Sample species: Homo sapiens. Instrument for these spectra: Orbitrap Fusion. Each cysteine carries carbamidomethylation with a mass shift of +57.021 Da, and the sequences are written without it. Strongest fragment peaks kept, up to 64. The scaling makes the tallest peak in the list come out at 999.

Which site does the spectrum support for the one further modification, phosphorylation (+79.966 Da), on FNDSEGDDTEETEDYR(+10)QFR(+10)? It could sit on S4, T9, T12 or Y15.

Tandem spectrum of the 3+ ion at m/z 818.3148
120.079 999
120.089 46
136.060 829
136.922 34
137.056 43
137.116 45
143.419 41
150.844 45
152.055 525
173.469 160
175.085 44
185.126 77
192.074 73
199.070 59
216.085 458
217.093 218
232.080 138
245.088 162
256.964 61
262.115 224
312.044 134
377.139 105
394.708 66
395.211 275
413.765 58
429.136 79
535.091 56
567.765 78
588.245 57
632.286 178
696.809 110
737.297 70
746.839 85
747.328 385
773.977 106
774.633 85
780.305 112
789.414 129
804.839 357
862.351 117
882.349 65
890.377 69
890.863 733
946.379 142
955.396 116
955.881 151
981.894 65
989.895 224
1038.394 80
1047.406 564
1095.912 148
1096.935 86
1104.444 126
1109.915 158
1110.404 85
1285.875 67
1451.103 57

For y11++ at 747.328, y12++ at 804.839 and y14++ at 890.863, S4 gives a match and placement on T9 gives none. The ion evidence from y11++ at 747.328, y12++ at 804.839 and y14++ at 890.863 matches a modified S4 and not a modification on T12. y11++ at 747.328, y12++ at 804.839 and y14++ at 890.863: consistent with S4, not with Y15. The modification is on S4: FNDS(ph)EGDDTEETEDYR(+10)QFR(+10).

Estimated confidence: firm
Annotated peaks: {"y1 +R(+10)": 185.126, "y5": 789.414, "y5++": 395.211, "y8++ +TED": 567.765, "y9++ +E": 632.286, "y10++ +E": 696.809, "y11++ +T": 747.328, "y12++ +D": 804.839, "y13++ +D": 862.351, "y14++ +G": 890.863, "y15++ +E": 955.396, "b2 +FN": 262.115, "b3 +D": 377.139, "y14-NH3++": 882.349, "y15-H2O++": 946.379, "y16-H3PO4++": 989.895, "y17-H3PO4++": 1047.406, "y18-H3PO4++": 1104.444, "b2-NH3": 245.088, "F immonium": 120.079}